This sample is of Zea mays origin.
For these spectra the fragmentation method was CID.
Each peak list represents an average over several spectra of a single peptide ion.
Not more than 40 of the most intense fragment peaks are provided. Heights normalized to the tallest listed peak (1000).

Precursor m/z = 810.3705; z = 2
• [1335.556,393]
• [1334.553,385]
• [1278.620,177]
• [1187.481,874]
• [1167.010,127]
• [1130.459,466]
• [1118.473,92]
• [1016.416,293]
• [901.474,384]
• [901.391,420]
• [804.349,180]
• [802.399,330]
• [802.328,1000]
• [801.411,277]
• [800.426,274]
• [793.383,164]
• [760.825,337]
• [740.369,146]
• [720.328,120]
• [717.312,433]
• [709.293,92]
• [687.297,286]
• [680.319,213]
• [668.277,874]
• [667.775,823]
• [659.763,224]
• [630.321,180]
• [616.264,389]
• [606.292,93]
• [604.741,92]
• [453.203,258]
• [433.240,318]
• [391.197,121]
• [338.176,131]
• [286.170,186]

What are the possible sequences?
- VSVFGNDVDAYYDR	very high

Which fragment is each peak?
802.33 y6
668.28 y11(2+)+i
1187.48 y10
667.78 y11(2+)
1130.46 y9
717.31 y12(2+)
901.39 y7
1335.56 y11+i
616.26 y4
1334.55 y11
760.83 y13(2+)
433.24 b4
1016.42 y8
687.30 y5
453.20 y3
286.17 b3
391.20 int SVFG

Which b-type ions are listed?
b3 and b4.